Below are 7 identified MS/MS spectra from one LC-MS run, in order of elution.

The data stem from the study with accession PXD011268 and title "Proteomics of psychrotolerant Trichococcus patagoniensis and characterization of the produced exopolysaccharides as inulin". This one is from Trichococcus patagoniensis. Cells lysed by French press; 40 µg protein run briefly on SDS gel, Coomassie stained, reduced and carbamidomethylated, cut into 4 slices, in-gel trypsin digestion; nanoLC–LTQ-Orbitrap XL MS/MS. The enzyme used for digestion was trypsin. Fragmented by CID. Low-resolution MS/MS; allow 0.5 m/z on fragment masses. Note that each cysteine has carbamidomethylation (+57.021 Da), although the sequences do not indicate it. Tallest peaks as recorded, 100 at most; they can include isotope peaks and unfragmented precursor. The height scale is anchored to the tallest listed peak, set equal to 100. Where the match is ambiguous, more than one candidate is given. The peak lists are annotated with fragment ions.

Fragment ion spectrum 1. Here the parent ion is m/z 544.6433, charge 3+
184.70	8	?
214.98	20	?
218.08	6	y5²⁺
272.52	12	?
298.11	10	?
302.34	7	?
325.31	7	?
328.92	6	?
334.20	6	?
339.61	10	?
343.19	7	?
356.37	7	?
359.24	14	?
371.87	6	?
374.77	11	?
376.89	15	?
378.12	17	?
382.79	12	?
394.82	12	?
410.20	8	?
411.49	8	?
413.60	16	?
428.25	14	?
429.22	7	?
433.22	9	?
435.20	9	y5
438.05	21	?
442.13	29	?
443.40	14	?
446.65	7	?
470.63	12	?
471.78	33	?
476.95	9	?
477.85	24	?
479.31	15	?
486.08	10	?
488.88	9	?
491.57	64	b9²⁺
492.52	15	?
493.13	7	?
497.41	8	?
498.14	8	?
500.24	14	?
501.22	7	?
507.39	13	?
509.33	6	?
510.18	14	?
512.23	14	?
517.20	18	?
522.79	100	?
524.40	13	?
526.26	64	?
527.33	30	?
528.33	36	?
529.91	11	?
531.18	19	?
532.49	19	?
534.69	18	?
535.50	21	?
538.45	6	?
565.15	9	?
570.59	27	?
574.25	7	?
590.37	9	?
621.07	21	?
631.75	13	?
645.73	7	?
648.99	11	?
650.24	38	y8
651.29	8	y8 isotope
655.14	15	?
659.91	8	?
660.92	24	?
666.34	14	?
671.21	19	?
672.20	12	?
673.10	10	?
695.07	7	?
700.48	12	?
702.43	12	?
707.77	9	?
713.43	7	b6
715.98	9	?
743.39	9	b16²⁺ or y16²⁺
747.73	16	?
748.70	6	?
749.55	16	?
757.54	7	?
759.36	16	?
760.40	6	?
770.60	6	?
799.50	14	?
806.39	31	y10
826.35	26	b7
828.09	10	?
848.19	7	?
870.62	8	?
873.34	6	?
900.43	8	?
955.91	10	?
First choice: M[Oxidation]KKPIVIGVTGGSGSGK [very strong, 98%]
Formula: C70H126N20O22S
Bonds covered: 4 of 16
Order taken from the database: M1-V6, G8-V9, T10-G12, S13-K17

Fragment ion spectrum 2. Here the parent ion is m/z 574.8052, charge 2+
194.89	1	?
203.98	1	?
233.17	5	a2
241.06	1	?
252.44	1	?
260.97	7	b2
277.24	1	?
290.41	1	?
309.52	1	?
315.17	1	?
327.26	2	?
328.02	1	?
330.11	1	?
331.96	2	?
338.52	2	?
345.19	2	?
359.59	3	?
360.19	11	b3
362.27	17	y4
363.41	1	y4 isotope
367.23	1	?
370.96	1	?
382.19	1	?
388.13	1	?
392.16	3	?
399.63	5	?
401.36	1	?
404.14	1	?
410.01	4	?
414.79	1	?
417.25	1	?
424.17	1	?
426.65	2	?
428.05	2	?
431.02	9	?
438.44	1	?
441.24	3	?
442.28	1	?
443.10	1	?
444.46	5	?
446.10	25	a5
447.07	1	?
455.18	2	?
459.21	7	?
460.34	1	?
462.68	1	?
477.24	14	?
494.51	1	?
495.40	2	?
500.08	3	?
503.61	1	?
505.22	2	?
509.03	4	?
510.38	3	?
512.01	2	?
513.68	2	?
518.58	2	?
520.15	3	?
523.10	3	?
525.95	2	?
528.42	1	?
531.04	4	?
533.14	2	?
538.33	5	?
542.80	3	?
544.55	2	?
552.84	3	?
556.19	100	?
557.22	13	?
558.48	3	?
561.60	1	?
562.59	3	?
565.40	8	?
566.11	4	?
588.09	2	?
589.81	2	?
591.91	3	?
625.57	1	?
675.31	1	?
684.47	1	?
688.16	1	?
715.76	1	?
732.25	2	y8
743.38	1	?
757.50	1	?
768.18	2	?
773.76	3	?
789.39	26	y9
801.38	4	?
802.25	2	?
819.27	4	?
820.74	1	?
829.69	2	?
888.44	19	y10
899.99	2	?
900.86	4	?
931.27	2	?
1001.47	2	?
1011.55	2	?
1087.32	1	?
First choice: M[Oxidation]LVGGIEAGGTK [very strong, 99%]
Formula: C48H85N13O17S
Bonds covered: 4 of 11
Order taken from the database: M1-L2, G5-A8, G9-K12

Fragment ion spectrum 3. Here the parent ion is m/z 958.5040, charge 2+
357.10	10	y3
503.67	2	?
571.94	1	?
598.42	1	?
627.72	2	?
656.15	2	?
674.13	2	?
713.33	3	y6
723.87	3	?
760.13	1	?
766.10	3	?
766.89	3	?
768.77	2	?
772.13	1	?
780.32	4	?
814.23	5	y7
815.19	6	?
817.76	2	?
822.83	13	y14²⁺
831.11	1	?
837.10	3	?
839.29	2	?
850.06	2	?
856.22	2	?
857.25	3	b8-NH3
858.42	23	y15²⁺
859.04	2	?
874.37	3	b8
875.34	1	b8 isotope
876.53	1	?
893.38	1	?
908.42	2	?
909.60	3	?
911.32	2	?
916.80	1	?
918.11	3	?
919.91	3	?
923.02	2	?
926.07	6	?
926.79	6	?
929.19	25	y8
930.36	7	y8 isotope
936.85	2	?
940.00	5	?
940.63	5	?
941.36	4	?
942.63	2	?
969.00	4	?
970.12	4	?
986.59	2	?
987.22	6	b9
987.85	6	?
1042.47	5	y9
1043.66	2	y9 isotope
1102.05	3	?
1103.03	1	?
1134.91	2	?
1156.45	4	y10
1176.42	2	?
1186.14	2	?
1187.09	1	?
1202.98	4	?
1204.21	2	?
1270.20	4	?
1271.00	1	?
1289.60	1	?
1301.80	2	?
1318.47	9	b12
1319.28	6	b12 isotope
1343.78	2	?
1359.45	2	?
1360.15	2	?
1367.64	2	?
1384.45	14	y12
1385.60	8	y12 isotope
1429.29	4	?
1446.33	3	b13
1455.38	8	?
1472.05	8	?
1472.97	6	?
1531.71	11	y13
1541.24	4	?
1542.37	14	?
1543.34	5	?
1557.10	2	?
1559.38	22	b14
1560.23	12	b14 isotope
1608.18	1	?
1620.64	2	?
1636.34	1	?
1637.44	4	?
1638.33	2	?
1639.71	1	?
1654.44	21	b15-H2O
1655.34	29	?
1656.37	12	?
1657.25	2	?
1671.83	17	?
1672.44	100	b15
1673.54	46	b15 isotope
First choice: TVALM[Oxidation]NNNIDTDQIIPK [strong, 90%]
Formula: C81H138N22O29S
Bonds covered: 13 of 16
Order taken from the database: T1-V2, P16-K17

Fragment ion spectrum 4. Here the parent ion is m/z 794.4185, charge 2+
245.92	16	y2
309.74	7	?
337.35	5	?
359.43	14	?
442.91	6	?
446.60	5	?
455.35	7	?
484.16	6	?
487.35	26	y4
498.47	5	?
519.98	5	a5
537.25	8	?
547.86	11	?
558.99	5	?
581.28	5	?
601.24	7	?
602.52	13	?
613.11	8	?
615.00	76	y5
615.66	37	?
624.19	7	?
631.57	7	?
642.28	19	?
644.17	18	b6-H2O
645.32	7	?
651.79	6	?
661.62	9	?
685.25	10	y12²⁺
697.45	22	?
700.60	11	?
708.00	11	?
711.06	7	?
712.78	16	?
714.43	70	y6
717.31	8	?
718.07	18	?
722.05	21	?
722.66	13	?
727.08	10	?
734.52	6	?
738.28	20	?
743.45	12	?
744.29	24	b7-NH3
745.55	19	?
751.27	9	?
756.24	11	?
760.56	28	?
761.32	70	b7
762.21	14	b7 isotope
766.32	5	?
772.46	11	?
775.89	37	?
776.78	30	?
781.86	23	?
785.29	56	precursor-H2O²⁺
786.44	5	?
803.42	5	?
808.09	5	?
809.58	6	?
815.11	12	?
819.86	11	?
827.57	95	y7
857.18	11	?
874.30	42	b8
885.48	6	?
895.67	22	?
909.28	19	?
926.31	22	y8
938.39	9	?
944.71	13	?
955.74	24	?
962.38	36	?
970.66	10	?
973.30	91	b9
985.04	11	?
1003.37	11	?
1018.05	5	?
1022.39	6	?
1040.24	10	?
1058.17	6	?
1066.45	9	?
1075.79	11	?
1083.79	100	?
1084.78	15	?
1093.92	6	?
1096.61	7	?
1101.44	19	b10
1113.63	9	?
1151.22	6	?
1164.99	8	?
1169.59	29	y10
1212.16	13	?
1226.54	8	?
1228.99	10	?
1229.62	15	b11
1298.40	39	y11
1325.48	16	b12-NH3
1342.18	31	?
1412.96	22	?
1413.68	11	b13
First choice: M[Oxidation]AAEENVLVQQIAR [very strong, 99%]
Formula: C66H114N20O23S
Bonds covered: 11 of 13
Order taken from the database: M1-A2, E5-N6

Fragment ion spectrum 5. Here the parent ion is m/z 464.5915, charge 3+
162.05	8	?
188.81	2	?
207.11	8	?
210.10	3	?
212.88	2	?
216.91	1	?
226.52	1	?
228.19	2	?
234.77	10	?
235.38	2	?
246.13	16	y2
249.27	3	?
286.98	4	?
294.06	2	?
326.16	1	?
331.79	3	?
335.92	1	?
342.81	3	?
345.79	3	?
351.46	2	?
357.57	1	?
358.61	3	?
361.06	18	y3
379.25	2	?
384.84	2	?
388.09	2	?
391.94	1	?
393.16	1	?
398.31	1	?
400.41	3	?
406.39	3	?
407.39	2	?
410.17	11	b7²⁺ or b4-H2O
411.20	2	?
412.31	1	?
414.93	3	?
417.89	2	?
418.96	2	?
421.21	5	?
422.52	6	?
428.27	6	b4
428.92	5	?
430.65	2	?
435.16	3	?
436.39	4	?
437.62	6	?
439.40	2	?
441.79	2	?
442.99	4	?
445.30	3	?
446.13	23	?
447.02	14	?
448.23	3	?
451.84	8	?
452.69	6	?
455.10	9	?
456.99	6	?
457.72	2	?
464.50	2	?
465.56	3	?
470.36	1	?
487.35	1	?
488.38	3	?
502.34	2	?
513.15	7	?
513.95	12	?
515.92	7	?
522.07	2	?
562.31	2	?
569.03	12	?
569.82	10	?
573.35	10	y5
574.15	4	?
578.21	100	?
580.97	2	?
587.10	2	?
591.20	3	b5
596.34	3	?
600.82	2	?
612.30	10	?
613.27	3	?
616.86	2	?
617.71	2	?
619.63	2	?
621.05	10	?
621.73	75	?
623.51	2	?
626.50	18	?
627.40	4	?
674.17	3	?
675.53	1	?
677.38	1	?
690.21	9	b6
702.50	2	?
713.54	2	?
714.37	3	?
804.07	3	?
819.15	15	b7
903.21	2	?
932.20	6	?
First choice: AKIDYVELVDAR [very strong, 99%]
Formula: C62H102N16O20
Bonds covered: 6 of 11
Order taken from the database: A1-D4, L8-V9, A11-R12

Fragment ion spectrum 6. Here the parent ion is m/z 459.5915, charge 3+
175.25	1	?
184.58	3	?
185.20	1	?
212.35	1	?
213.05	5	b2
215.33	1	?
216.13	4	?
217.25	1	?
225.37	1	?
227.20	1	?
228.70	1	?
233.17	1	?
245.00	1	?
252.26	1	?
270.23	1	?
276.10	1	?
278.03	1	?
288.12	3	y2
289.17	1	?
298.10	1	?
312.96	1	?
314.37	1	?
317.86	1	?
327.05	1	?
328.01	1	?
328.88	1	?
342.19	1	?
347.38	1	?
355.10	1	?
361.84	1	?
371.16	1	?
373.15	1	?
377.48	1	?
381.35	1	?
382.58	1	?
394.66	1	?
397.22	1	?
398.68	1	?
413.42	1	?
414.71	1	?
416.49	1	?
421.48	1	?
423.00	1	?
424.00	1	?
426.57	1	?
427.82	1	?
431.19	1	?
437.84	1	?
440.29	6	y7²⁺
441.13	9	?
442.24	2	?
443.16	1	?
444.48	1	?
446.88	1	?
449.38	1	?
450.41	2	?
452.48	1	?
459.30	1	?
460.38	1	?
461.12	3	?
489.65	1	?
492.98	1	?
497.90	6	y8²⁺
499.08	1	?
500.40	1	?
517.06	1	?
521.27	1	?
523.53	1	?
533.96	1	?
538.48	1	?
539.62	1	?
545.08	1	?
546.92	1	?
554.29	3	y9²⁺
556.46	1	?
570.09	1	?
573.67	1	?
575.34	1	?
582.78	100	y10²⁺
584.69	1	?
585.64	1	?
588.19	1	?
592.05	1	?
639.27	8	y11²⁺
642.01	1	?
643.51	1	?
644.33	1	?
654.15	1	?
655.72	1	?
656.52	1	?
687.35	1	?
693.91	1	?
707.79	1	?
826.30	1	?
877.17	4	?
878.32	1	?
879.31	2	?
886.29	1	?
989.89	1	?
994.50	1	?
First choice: VLGIDPIEHDIR [strong, 90%]
Formula: C61H101N17O19
Bonds covered: 6 of 11
Order taken from the database: P6-D10, I11-R12

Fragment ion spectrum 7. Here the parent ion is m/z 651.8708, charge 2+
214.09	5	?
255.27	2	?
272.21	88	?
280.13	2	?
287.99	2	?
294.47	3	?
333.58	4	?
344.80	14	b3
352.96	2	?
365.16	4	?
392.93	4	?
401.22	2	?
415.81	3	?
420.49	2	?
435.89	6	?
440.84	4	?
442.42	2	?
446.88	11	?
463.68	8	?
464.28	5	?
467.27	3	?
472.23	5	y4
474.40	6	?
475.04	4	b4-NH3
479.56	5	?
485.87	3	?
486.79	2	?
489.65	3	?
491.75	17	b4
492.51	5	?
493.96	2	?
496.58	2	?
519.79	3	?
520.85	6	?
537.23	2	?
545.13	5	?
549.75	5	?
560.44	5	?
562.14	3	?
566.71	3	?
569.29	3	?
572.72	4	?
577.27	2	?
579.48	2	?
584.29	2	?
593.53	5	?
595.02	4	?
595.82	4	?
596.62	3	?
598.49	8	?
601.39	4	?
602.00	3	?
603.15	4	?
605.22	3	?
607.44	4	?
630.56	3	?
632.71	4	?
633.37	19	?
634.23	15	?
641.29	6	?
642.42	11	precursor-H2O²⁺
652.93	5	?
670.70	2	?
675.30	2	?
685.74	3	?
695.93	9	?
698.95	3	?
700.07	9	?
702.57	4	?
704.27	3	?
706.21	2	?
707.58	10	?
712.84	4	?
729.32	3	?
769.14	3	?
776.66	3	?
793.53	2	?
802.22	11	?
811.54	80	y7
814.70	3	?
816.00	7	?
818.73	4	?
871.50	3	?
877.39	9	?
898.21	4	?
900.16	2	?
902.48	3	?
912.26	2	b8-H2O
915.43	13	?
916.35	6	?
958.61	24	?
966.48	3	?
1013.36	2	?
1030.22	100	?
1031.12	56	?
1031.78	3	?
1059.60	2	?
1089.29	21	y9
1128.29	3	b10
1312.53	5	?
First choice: VNMFPLEVVVR [very strong, 99%]
Formula: C60H99N15O15S
Bonds covered: 5 of 10
Order taken from the database: V1-N2, P5-E7